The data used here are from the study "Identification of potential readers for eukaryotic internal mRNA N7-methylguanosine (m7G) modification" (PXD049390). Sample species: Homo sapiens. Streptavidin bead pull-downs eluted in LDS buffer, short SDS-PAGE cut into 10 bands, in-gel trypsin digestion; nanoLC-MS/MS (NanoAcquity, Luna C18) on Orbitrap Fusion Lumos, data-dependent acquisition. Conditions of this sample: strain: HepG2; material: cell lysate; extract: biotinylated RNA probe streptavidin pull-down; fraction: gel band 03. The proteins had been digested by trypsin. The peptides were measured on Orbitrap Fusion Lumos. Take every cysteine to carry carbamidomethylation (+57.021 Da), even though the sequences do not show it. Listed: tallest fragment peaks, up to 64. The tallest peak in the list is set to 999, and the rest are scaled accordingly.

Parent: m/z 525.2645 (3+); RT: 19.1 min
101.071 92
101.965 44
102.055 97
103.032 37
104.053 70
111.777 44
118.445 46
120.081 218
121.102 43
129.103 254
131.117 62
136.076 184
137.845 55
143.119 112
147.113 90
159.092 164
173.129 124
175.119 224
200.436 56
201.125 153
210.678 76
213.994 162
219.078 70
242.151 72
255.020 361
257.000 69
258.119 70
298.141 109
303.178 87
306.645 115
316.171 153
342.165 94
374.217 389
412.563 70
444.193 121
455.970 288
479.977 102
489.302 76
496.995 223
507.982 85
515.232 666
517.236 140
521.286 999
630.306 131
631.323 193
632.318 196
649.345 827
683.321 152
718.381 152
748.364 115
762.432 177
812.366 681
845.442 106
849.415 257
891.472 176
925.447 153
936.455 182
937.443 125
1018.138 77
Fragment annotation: y1 175.12; y2 303.18; y3 374.22; y4 521.29; y5 649.35; y6 762.43; y7 891.47; b5 515.23; b7 683.32; b8 812.37; b9 925.45; y5-NH3 632.32; b8-CH4SO 748.36; int IQ 242.15; int PAE 298.14; int PAM[Oxidation]Q 444.19; imm Q 101.07; imm E 102.06; imm M 104.05; imm F 120.08
Possible identities:
1. APAM[Oxidation]QPAEIQFAQR (confident)
Chemical formula: C68H108N20O21S
Monoisotopic mass: 1572.7719 Da
Intensity explained: 54%
Bond coverage: 8 of 13
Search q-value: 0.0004
From protein: Ribosomal RNA processing protein 1 homolog B (RRP1B, Q14684)
Species: Homo sapiens
Order taken from the database: A1-Q5, P6-A7